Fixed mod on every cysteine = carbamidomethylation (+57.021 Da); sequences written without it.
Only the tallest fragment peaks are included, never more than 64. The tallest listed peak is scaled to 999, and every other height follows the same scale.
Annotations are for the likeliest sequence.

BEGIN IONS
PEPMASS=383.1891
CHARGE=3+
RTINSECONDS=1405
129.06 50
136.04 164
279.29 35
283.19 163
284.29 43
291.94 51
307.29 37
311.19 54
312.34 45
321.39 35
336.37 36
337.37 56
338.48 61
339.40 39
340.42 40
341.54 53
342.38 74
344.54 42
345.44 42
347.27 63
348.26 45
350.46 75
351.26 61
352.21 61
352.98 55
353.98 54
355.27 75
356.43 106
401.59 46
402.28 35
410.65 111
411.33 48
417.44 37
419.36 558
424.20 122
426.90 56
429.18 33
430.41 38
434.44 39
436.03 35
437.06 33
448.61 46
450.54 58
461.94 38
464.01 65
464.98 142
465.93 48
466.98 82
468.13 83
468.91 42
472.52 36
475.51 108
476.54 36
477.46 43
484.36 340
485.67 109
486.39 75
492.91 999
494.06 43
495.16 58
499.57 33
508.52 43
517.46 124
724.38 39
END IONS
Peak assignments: y3 at 424.20, y6(2+) at 419.36, y7(2+) at 492.91, b2 at 311.19, b5 at 724.38, a2 at 283.19, y6-H2O(2+) or y6-NH3(2+) at 410.65, imm. Y at 136.04
Proposed sequence: YFREQYKN
Est. probability: 0.95
PTMs: none | Molecular formula: C53H74N14O15 | Intensity explained: 39% | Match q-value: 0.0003 | Protein match: 5-methyltetrahydropteroyltriglutamate--homocysteine methyltransferase (MET6, P05694) | Location: 760-767 | Taxon: Saccharomyces cerevisiae | Measured neutral mass: 1146.545 Da | Order not fixed by the main ion series: R3-Q5, Y6-N8

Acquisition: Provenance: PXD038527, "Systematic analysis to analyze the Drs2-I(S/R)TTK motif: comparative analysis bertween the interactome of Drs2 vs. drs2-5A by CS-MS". The sample was obtained from Saccharomyces cerevisiae. Experimental condition: material: cells; treatment: DSSO crosslinking 2.5 mM; extract: GFP-Trap pull-down. Peptides were produced with trypsin as the protease. Instrument used: LTQ Orbitrap Velos. Fragmentation used: CID. Fragment tolerance: 0.5 m/z.